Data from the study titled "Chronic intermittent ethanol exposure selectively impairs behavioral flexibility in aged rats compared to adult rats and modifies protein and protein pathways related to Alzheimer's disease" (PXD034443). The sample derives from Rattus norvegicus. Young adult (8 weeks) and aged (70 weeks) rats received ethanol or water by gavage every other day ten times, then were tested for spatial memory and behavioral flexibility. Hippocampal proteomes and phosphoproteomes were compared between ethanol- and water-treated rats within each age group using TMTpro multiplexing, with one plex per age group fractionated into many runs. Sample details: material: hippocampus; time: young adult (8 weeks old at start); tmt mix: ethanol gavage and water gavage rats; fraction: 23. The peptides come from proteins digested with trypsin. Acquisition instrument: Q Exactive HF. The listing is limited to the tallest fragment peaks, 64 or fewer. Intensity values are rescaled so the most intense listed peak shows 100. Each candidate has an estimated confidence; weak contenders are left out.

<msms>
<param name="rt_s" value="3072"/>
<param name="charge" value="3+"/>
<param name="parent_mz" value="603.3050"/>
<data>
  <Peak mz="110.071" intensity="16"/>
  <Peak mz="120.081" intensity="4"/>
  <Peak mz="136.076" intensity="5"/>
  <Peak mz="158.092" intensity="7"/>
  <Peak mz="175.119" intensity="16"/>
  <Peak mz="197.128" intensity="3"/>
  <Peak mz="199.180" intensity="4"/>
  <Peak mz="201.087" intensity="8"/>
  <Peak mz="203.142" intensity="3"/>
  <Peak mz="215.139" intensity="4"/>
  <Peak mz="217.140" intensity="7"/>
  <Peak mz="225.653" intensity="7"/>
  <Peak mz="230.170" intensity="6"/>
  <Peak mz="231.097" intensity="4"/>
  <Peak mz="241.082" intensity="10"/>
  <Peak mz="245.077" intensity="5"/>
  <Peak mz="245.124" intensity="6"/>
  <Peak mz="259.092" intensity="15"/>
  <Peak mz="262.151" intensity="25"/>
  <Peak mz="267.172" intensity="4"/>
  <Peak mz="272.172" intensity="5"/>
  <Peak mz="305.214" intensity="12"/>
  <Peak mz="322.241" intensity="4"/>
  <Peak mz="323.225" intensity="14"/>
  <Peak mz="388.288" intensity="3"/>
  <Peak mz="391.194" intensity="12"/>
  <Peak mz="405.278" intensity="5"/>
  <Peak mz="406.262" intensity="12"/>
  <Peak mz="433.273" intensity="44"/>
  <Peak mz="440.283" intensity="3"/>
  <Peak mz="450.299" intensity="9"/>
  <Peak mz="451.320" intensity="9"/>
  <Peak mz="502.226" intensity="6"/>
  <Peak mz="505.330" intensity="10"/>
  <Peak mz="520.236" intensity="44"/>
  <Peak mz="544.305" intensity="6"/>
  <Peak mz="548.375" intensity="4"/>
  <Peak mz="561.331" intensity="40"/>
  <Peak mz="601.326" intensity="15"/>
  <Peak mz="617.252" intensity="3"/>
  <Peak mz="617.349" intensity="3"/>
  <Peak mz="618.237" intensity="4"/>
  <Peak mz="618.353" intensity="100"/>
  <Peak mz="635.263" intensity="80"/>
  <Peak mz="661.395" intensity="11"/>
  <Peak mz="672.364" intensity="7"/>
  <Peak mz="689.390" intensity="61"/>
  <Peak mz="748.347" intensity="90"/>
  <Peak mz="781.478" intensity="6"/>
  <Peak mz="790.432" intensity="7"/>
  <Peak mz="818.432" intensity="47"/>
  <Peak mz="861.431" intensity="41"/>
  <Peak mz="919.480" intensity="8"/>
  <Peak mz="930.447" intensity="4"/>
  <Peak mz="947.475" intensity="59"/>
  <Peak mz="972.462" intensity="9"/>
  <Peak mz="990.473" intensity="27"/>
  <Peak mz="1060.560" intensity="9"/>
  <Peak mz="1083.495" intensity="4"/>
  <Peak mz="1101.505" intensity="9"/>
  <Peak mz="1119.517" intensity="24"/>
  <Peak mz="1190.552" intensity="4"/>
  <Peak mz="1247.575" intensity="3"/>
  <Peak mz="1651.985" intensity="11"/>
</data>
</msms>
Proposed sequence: [+304.2071]-QQGAEELLDEESR
Reliability: confident
Formula: C68[13C]7H123N19[15N]2O30
Theoretical neutral mass: 1806.8920 Da
Precursor mass error: +0.6 ppm
Intensity explained: 85%
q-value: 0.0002
From protein: Coiled-coil domain-containing protein 93 (Ccdc93, Q5BJT7)
Neutral mass: 1806.893 Da
Order not fixed by the main ion series: none
Identified fragments:
ion	m/z
y1-NH3	158.092
y1	175.119
int. AE	201.087
int. EE-CO	231.097
int. EE-H2O	241.082
int. DE	245.077
y2-NH3	245.124
int. EE	259.092
y2	262.151
cleaved tag	305.214
y3	391.194
a1	405.278
b1	433.273
y4-H2O	502.226
y4	520.236
b2-NH3	544.305
b2	561.331
b3-NH3	601.326
y5-H2O	617.252
y5-NH3	618.237
b3	618.353
y5	635.263
a4	661.395
b4-NH3	672.364
b4	689.390
y6	748.347
a5	790.432
b5	818.432
y7	861.431
a6	919.480
b6-NH3	930.447
b6	947.475
y8-H2O	972.462
y8	990.473
b7	1060.560
y9-H2O	1101.505
y9	1119.517
y10	1190.552
y11	1247.575